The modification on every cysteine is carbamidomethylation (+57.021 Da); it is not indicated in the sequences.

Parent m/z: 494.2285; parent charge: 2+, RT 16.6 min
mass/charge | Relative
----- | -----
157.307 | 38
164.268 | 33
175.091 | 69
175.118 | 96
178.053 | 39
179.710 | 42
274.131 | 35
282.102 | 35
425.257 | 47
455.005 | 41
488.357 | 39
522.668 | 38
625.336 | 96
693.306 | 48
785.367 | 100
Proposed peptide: AMCAELHR (confidence 99%)
PTMs: only the fixed ones | Molecular formula: C39H66N14O12S2 | Calculated monoisotopic mass: 986.4426 Da | Cleavages seen: 4 of 7 | Source protein: N-acetyltransferase Eis (eis, P9WFK7)
Matched peaks: 175.091 (a2) | 175.118 (y1) | 425.257 (y3) | 625.336 (y5) | 785.367 (y6)

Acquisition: In terms of species, the sample is from Mycobacterium tuberculosis. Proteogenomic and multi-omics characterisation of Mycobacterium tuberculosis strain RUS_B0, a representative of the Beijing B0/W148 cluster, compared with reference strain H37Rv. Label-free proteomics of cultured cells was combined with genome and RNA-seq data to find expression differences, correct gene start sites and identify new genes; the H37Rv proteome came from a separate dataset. The sample: material: cells; medium: Middlebrook 7H9 with OADC; extract: whole-cell lysate, in-gel trypsin digest. Protein cleavage by trypsin. The mass spectrometer was Q Exactive.